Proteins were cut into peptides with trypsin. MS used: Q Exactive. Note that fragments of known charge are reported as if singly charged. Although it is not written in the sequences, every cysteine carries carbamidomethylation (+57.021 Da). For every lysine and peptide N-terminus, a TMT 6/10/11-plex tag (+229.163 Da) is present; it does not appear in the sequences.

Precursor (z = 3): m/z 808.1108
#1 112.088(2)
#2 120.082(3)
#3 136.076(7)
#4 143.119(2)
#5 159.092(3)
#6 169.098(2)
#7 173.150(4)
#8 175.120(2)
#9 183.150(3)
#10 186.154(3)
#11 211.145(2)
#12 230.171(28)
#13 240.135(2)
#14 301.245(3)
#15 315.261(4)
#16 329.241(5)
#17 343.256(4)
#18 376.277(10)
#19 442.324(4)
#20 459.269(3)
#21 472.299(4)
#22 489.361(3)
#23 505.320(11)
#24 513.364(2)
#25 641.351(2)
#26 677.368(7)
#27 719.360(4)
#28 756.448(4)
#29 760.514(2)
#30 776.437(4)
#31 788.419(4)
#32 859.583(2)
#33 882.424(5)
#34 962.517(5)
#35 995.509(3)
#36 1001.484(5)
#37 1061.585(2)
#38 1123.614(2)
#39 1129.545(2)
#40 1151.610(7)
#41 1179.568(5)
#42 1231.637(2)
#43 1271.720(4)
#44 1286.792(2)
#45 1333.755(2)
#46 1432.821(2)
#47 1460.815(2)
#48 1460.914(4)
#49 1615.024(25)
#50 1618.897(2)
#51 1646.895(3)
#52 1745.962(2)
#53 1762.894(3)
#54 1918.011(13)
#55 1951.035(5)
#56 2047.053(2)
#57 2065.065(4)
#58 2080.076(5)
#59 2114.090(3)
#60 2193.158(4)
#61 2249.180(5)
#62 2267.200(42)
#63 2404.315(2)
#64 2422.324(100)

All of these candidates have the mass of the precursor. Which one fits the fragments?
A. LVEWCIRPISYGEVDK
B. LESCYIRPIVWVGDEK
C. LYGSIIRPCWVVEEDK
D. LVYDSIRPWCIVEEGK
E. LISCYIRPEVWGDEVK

B, i.e. LESCYIRPIVWVGDEK.

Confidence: very high
Annotation: 2422.324 parent; 230.171 tag ion; 1918.011 b14; 505.320 y2; 376.277 y1; 677.368 y4; 136.076 imm(Y); 1151.610 b7; 882.424 b5; 2080.076 y15; 962.517 y6; 1951.035 y14; 1271.720 y9; 343.256 b1; 776.437 y5; 719.360 b4; 472.299 b2; 315.261 a1; 995.509 b6; 1646.895 b11; 159.092 imm(W); 1460.815 b10; 1618.897 a11; 1432.821 a10; 2047.053 b15; 1123.614 a7; 1231.637 b8-17; 112.088 imm(R-17); 1061.585 y7; 1745.962 b12